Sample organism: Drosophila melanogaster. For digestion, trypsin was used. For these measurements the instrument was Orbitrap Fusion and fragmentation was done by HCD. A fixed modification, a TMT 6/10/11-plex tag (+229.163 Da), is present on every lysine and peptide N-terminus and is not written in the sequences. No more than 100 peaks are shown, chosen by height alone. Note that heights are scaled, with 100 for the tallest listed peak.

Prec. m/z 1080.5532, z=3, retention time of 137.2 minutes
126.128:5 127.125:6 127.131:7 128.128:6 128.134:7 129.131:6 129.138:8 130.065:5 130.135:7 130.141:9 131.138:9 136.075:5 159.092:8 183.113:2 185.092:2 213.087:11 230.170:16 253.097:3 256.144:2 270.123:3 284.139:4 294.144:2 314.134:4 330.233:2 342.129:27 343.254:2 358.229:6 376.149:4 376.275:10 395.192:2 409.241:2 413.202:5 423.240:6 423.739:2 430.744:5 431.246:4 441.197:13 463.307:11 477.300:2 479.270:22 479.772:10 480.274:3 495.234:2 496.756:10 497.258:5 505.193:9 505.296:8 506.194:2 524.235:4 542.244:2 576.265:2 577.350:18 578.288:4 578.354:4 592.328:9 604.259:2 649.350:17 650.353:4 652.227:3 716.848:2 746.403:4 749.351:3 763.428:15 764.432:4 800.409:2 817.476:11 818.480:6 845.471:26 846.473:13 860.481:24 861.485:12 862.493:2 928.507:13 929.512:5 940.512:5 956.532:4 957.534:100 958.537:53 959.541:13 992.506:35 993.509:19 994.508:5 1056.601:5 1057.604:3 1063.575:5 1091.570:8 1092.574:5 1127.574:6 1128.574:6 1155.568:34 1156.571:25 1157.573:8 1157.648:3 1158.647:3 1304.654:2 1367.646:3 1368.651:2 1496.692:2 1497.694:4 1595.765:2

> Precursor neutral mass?
With 1.00728 as the proton mass, (m/z − 1.00728) × 3 = 3238.638 Da.

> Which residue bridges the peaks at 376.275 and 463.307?
The observed gap, 87.032, agrees with the residue mass of serine (S), 87.032.

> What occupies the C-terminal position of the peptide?
K, lysine.

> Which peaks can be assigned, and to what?
376.275 y1 +K, 463.307 y2 +S, 577.350 y3 +N, 763.428 y4 +W, 860.481 y5 +P, 430.744 y5++, 957.534 y6 +P, 479.270 y6++, 1056.601 y7 +V, 1157.648 y8 +T, 358.229 b1 +Q, 505.296 b2 +F, 592.328 b3 +S, 649.350 b4 +G, 746.403 b5 +P, 845.471 b6 +V, 992.506 b7 +M[+15.9949], 1155.568 b8 +Y, 1367.646 b10 +PD, 1496.692 b11 +E, 1595.765 b12 +V, 940.512 y6-NH3, 928.507 b7-CH4SO, 1091.570 b8-CH4SO, 330.233 a1, 477.300 a2, 817.476 a6, 1127.574 a8, 185.092 int. PD-CO, 213.087 int. PD, 256.144 int. PW-CO, 284.139 int. PW, 342.129 int. PDE, 376.149 int. YPD, 441.197 int. PDEV, 495.234 int. PPWN, 505.193 int. YPDE, 542.244 int. PDEVT, 136.075 Y immonium, 159.092 W immonium, 230.170 cleaved tag, 126.128 reporter, 127.125 reporter, 127.131 reporter, 128.128 reporter, 128.134 reporter, 129.131 reporter, 129.138 reporter, 130.135 reporter, 130.141 reporter, 131.138 reporter, 431.246 y5++ M+1, 479.772 y6++ M+1, 480.274 y6++ M+2, 506.194 int. YPDE M+1, 578.354 y3 M+1, 650.353 b4 M+1, 764.432 y4 M+1, 818.480 a6 M+1, 846.473 b6 M+1, 861.485 y5 M+1, 862.493 y5 M+2, 929.512 b7-CH4SO M+1, 958.537 y6 M+1, 959.541 y6 M+2, 993.509 b7 M+1, 994.508 b7 M+2, 1057.604 y7 M+1, 1092.574 b8-CH4SO M+1, 1128.574 a8 M+1, 1156.571 b8 M+1, 1157.573 b8 M+2, 1158.647 y8 M+1, 1368.651 b10 M+1

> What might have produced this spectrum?
#1 QFSGPVM[+15.9949]YPDEVTSLWTVPPWNSK - 0.99

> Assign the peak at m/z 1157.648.
The identity of the m/z 1157.648 peak is y8: the last 8 residues (TVPPWNSK), charge 1+.